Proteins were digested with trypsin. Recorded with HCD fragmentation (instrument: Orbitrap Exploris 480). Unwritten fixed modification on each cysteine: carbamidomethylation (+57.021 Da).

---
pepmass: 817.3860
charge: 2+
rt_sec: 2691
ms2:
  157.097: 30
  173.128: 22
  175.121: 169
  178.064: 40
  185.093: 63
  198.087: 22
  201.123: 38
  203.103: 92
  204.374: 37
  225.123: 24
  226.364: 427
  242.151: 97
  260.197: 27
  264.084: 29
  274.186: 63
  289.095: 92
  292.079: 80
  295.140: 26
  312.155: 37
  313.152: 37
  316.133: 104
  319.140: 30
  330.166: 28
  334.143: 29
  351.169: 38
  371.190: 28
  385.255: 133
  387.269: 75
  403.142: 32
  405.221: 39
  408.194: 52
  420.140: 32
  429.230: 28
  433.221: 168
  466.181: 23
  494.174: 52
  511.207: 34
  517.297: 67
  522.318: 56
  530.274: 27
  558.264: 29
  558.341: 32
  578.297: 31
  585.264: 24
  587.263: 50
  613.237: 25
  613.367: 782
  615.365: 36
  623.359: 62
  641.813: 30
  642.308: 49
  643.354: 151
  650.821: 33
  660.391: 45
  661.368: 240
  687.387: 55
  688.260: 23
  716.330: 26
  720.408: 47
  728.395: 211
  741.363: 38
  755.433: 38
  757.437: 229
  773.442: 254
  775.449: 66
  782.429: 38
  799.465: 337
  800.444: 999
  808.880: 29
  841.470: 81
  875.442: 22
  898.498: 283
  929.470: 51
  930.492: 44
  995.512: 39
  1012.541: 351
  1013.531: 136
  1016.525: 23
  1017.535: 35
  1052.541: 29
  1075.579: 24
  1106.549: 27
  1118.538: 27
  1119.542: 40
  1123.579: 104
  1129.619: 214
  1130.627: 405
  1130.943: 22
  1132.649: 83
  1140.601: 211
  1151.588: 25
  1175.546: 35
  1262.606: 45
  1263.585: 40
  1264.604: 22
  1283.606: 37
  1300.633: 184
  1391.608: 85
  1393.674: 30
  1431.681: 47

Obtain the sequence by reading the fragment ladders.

The precursor ion (m/z 817.3860, charge 2+) has a neutral mass of 1632.757 Da.

From the C-terminus, the y series, with water plus one proton (19.018) as its origin:
y1 175.121: +156.103 = R
y2 274.186: +99.065 = V
y3 387.269: +113.083 = L/I
y5 613.367: +226.098 = a gap that could be E + P
y6 728.395: +115.028 = D
y7 841.470: +113.075 = L/I
y8 898.498: +57.028 = G
y9 1012.541: +114.043 = N
y10 1140.601: +128.060 = Q
y11 1300.633: +160.032 = C(+57.02)
y12 1431.681: +131.048 = M
Last y ion to whole peptide (MH+): 202.08 = a gap that could be A + M, or T + T

From a start of one proton (1.007), the b ions read from the N-terminal end:
b2 203.103: +202.096 = a gap that could be A + M, or T + T
b3 334.143: +131.040 = M
b4 494.174: +160.031 = C(+57.02)

Together the steps give [202.096]MCQNGLD[226.098]LVR, with each open stretch written as its mass. L = Leu or Ile.

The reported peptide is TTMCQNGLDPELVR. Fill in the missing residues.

202.096 Da is TT, whose residues add up to 202.095.
226.098 Da is PE, whose residues add up to 226.095.
Total: 1632.760 Da calculated, 1632.757 Da from the precursor.

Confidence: very strong, 99%
Annotation: 175.121: y1; 185.093: b2-H2O; 203.103: b2; 274.186: y2; 316.133: b3-H2O; 334.143: b3; 387.269: y3; 403.142: internal CQN; 420.140: internal MCQ; 466.181: a4; 494.174: b4; 613.367: y5; 641.813: y11-H2O++; 642.308: y11-NH3++; 650.821: y11++; 716.330: y12++; 728.395: y6; 808.880: precursor-NH3++; 841.470: y7; 898.498: y8; 995.512: y9-NH3; 1012.541: y9; 1123.579: y10-NH3; 1140.601: y10; 1283.606: y11-NH3; 1300.633: y11; 1431.681: y12